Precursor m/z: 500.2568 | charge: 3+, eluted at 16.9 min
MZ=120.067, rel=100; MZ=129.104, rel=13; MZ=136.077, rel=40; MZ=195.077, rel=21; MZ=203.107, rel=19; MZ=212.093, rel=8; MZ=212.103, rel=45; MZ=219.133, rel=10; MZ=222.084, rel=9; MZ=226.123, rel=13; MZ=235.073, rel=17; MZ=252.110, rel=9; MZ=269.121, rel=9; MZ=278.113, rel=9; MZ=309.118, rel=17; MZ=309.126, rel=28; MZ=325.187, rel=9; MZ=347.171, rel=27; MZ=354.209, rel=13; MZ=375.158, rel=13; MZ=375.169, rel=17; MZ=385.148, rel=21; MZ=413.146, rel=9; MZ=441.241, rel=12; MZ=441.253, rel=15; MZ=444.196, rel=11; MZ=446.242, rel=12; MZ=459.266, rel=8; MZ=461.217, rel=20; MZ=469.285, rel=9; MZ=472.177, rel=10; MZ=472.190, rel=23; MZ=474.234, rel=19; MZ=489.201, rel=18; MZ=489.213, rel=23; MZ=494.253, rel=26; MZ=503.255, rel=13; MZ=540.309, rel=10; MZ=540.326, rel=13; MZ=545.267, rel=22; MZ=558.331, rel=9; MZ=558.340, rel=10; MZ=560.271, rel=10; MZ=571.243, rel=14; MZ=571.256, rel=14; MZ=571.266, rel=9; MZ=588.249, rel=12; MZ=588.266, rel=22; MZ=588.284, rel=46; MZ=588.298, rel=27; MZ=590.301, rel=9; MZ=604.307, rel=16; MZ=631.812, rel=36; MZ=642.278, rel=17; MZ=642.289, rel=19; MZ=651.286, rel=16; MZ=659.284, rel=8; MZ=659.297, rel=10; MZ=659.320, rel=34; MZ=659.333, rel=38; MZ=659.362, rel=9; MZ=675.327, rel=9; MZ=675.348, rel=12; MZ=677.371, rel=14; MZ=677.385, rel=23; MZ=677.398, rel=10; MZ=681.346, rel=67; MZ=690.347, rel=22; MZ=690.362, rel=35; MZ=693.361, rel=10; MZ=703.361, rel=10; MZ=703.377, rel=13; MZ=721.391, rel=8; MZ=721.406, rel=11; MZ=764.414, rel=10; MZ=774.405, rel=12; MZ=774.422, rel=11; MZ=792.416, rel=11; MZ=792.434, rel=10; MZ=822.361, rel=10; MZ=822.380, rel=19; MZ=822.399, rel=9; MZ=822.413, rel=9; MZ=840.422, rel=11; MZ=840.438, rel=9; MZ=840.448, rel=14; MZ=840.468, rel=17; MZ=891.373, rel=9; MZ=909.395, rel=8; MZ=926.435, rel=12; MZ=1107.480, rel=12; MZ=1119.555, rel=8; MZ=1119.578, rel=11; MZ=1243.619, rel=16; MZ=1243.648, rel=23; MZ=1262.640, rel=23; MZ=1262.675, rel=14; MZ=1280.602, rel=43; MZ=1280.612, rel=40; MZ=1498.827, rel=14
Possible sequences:
#1 NPGGYVAYSKAATVT - 0.99
Modified residues: none; Formula: C67H103N17O22; Error: +1.5 ppm; Intensity explained: 43%; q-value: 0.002; Protein: Transferrin receptor protein 1 (TFRC, P02786); Residues: 215-229
Annotation:
ion	m/z
y1	120.067
Imm-Y	136.077
b2-17	195.077
b2	212.103
y2	219.133
b3	269.121
GGY internal	278.113
b4-17	309.118
PGGY internal	375.169
a5	461.217
b5-17	472.177
PGGYV internal	474.234
b5	489.213
p-18^3+	494.253
b6-17	571.256
b6	588.284
b12^2+	590.301
b13-18^2+	631.812
b7-17	642.289
b7	659.320
y7-18	659.362
y7	677.385
b14-18^2+	681.346
b14^2+	690.347
b8	822.380
y8	840.448
b9	909.395
b13-18	1262.640
b13	1280.612

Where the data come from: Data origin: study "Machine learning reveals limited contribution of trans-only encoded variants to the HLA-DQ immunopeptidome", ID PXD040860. In terms of species, the sample is from Homo sapiens. Recorded for this sample: run type: fraction series; strain: IHW09043; material: HLA-homozygous B lymphoblastoid cells; medium: RPMI with 15% fetal bovine serum and sodium pyruvate; extract: HLA-DQ-bound peptides (SPVL3 antibody affinity eluate); fraction: RP-HPLC fraction 18. Protease: none. The mass spectrometer was TripleTOF 5600.